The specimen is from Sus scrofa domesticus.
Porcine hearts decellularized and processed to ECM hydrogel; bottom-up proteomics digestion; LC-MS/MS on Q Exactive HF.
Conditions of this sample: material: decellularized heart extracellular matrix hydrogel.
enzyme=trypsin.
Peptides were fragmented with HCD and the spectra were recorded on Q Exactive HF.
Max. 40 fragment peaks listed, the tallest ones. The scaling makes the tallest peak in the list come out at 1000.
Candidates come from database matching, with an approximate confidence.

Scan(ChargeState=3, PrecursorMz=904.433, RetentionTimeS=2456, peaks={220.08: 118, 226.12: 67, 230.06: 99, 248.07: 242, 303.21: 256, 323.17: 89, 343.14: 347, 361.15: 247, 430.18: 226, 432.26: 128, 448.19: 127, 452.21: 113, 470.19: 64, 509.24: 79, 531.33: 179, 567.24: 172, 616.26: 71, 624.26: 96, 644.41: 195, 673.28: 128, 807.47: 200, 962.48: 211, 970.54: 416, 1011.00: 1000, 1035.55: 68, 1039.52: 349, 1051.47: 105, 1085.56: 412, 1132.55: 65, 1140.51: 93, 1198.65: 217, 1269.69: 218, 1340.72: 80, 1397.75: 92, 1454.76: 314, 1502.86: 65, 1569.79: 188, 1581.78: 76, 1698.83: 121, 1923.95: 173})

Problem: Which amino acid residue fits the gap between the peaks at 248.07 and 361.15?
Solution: The observed gap, 113.08, agrees with the residue mass of leucine or isoleucine (L/I), 113.08.

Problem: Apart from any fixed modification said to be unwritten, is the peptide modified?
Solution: Yes. On the peptide: carbamidomethylation on C1.

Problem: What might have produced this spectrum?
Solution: C(cam)SLSWGPPQEDGGAAIDYYIVEKR [confident, 99%]

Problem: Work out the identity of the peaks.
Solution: {"a(2)": 220.08, "int(PQ)": 226.12, "b(2)-H2O": 230.06, "b(2)": 248.07, "y(2)": 303.21, "int(PPQ)": 323.17, "b(3)-H2O": 343.14, "b(3)": 361.15, "b(4)-H2O": 430.18, "y(3)": 432.26, "b(4)": 448.19, "int(PPQE)": 452.21, "int(PQED)": 470.19, "y(4)": 531.33, "int(PPQED)": 567.24, "b(5)-H2O": 616.26, "int(PPQEDG)": 624.26, "y(5)": 644.41, "b(6)-H2O": 673.28, "y(6)": 807.47, "y(17) 2+": 962.48, "y(7)": 970.54, "y(18) 2+": 1011.00, "y(19) 2+": 1039.52, "y(8)": 1085.56, "y(20) 2+": 1132.55, "y(9)": 1198.65, "y(10)": 1269.69, "y(11)": 1340.72, "y(12)": 1397.75, "y(13)": 1454.76, "y(14)": 1569.79, "y(15)": 1698.83, "y(17)": 1923.95}

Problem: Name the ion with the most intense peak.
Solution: The peak at m/z 1011.00 is y(18) 2+: the last 18 residues (PPQEDGGAAIDYYIVEKR), charge 2+.